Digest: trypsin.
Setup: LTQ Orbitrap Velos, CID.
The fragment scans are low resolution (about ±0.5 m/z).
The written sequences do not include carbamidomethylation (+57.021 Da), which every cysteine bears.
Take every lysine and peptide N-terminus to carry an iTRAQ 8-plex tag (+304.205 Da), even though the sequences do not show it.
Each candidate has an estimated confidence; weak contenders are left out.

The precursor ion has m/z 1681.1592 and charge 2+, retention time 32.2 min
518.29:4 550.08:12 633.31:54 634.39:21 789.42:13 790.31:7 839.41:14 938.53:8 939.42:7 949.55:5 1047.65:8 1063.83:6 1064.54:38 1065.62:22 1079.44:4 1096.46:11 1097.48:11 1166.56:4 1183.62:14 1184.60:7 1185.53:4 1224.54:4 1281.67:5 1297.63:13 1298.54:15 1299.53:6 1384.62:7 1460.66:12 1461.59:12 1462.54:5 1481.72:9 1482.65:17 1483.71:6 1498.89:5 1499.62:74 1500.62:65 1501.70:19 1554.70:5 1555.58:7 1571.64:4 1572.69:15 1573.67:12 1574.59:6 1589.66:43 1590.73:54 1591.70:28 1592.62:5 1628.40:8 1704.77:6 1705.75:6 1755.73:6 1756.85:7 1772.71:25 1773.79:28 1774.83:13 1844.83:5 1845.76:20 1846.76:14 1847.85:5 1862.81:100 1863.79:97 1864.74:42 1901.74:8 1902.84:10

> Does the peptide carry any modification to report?
None.

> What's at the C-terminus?
Arginine, R.

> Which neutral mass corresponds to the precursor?
It comes to 3360.304 Da, via (m/z − 1.00728) × 2.

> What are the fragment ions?
m/z 1862.81: y16
m/z 1863.79: y16 13C
m/z 1499.62: b10
m/z 1500.62: b10 13C
m/z 633.31: b3
m/z 1589.66: y13
m/z 1064.54: b7
m/z 1773.79: b13 13C
m/z 1772.71: b13
m/z 1065.62: b7 13C
m/z 634.39: b3 13C
m/z 1845.76: y16-NH3
m/z 1482.65: b10-NH3
m/z 1572.69: y13-NH3
m/z 1846.76: y16-NH3 13C
m/z 839.41: y6
m/z 1183.62: y10
m/z 1297.63: y11
m/z 789.42: b5
m/z 1460.66: y12
m/z 550.08: y4
m/z 1573.67: y13-NH3 13C
m/z 1461.59: y12 13C
m/z 1096.46: y9
m/z 1902.84: b14 13C
m/z 1481.72: b10-H2O
m/z 1047.65: b7-NH3
m/z 938.53: y7
m/z 1901.74: b14
m/z 1184.60: y10 13C
m/z 1384.62: b9
m/z 790.31: b5 13C
m/z 1756.85: b13-NH3 13C
m/z 1704.77: y14
m/z 1705.75: y14 13C
m/z 1755.73: b13-NH3
m/z 1483.71: b10-NH3 13C
m/z 1844.83: y16-H2O
m/z 949.55: b6
m/z 1079.44: y9-NH3
m/z 518.29: b2
m/z 1224.54: b8
m/z 1166.56: y10-NH3
m/z 1571.64: y13-H2O

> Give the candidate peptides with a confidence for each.
1. VNDGVCDCCDGTDEYNSGTVCENTCR - 0.99

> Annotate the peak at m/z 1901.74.
m/z 1901.74 is labelled b14, which refers to the first 14 residues (VNDGVCDCCDGTDE), charge 1+.

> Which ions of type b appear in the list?
b2, b3, b5, b6, b7, b8, b9, b10, b13 and b14.